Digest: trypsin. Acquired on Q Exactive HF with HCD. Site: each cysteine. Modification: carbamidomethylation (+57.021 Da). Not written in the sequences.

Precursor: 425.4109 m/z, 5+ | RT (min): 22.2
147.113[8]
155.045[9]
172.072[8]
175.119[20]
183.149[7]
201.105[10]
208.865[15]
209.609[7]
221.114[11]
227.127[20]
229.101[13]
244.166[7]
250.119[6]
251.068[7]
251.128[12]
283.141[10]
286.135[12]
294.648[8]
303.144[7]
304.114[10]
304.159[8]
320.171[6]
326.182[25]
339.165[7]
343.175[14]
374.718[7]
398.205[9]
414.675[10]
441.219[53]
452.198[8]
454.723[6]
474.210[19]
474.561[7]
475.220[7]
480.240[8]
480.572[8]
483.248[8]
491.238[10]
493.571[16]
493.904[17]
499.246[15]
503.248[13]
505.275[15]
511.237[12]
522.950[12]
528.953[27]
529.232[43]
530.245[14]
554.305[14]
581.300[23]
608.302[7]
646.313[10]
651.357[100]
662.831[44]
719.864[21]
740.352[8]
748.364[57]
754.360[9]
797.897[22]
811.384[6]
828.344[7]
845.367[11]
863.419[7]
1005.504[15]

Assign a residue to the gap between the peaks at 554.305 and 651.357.
The peaks are 97.052 apart, matching proline (P) with residue mass 97.053.

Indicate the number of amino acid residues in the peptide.
The peptide is 18 residues long.

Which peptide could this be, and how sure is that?
1. DGKPMVGNYRPPCPLHER | 99%

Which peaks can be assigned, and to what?
175.119 y1, 304.159 y2, 441.219 y3, 221.114 y3^2, 554.305 y4, 651.357 y5, 326.182 y5^2, 811.384 y6, 454.723 y7^2, 1005.504 y8, 503.248 y8^2, 581.300 y9^2, 662.831 y10^2, 719.864 y11^2, 480.240 y11^3, 748.364 y12^2, 499.246 y12^3, 797.897 y13^2, 863.419 y14^2, 398.205 b4, 343.175 b7^2, 608.302 b11^2, 155.045 b2-H2O, 283.141 b3-H2O, 511.237 b5-H2O, 172.072 int(GN), 201.105 int(PM-CO), 229.101 int(PM), 320.171 int(YR), 452.198 int(PPCP), 491.238 int(GNYR), 480.572 y11^3 M+1

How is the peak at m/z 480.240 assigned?
The annotation at m/z 480.240 is y11^3, which stands for the last 11 residues (NYRPPCPLHER), charge 3+.

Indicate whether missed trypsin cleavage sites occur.
There are none.

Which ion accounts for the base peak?
m/z 651.357, ion y5, the last 5 residues (PLHER), charge 1+.